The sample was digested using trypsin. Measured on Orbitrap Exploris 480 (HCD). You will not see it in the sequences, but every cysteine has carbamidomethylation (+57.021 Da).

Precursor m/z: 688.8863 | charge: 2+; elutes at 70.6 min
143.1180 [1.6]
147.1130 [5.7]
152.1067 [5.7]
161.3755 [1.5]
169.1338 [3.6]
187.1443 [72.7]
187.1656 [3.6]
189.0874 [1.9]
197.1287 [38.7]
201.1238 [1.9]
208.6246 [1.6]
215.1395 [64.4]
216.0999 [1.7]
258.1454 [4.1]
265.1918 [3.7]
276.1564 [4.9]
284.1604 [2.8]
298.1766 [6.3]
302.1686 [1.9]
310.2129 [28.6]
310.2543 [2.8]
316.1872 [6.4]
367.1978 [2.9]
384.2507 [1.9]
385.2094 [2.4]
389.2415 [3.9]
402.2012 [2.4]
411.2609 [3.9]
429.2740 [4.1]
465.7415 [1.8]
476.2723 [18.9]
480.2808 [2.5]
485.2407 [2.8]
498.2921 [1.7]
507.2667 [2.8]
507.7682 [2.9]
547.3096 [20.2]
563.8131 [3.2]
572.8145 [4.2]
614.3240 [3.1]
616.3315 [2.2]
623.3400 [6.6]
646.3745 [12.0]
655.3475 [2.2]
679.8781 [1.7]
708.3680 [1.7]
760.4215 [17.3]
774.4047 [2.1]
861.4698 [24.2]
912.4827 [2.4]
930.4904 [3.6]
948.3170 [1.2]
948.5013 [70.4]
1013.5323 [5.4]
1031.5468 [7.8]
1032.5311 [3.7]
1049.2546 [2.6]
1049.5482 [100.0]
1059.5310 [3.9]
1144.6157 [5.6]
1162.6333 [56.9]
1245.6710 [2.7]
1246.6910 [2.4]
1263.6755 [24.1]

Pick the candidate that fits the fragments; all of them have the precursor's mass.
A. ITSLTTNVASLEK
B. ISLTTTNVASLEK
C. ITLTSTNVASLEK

C
Matched b and y fragment ions: 12 for A, 10 for B and 14 for C.

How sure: high, 99%
Marked peaks: 147.1130 = y1, 187.1443 = a2, 189.0874 = TS internal, 197.1287 = b2-18, 201.1238 = SL internal, 215.1395 = b2, 216.0999 = TN internal, 258.1454 = y2-18, 276.1564 = y2, 298.1766 = TLT-18 internal, 310.2129 = b3-18, 316.1872 = TLT internal, 389.2415 = y3, 402.2012 = STNV internal, 411.2609 = b4-18, 429.2740 = b4, 476.2723 = y4, 498.2921 = b5-18, 547.3096 = y5, 572.8145 = y11-18^2+, 623.3400 = y12-18^2+, 646.3745 = y6, 679.8781 = prec-18^2+, 760.4215 = y7, 861.4698 = y8, 930.4904 = y9-18, 948.5013 = y9, 1031.5468 = y10-18, 1032.5311 = y10-17, 1049.5482 = y10, 1144.6157 = y11-18, 1162.6333 = y11, 1245.6710 = y12-18, 1263.6755 = y12